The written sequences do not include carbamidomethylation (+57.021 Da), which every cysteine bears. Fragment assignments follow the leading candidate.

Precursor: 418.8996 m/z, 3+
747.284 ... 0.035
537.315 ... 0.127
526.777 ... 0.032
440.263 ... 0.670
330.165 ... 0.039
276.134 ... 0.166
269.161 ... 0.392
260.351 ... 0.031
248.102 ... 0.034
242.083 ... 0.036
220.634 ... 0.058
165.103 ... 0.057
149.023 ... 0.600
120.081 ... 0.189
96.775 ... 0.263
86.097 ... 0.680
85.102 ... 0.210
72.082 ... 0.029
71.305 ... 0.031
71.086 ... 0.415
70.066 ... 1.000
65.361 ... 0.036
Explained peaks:
440.26	y4+
220.63	y4++
537.32	y5+
269.16	y5++
276.13	b2+
330.17	int LTD
70.07	immonium P
86.10	immonium L/I
120.08	immonium F
ID: FQLTDIPPAPR
Conf.: strong, 90%
Precursor neutral mass: 1253.677 Da
Order not fixed by the main ion series: F1-Q2, L3-I6, P8-R11

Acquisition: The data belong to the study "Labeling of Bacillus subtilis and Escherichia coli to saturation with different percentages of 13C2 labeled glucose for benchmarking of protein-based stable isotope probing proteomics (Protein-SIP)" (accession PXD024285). The study covers Escherichia coli and Bacillus subtilis subsp. subtilis 6051-HGW. Sample conditions: strain: ATCC 6051; material: cells; medium: Bacillus minimal medium with glucose; treatment: glucose-2-13C labeling; dose: 0% 13C2 glucose (natural abundance). Digestion of the proteins employed trypsin. The mass spectrometer used was Q Exactive Plus, with HCD as the fragmentation method.